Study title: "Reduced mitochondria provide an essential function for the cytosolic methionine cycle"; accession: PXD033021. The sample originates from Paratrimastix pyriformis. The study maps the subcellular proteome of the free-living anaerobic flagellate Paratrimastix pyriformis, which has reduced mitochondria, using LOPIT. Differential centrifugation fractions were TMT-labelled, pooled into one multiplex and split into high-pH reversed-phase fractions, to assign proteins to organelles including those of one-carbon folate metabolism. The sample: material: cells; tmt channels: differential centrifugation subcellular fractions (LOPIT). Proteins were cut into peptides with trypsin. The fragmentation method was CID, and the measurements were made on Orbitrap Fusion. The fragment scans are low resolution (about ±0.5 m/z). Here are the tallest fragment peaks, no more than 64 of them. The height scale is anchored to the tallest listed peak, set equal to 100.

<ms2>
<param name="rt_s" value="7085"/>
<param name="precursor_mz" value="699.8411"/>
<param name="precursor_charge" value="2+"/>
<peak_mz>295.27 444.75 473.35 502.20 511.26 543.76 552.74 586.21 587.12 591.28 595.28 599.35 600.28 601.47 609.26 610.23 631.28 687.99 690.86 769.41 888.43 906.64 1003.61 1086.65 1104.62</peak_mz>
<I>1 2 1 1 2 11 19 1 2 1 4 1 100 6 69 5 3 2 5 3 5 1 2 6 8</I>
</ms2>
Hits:
- [TMT6plex]-NTGEAWDTIY	90%
Elemental formula: C60[13C]4H92N13[15N]O21 | Explained intensity: 12% | Backbone bonds with an ion: 4 of 9 | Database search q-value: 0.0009 | From protein: Autophagy-related protein 27 (PAPYR_4120, A0ABQ8UKJ7) | Position in protein: 37-46 | Organism: Paratrimastix pyriformis | Precursor neutral mass: 1397.668 Da | Peptide ends: one end was not made by the enzyme | Order not shown by the fragments: N1-E4, A5-W6, I9-Y10
Explained peaks: 295.27 [y2], 511.26 [y4], 631.28 [b4], 690.86 [prec-18^2+], 888.43 [b6], 1003.61 [b7], 1086.65 [b8-18], 1104.62 [b8]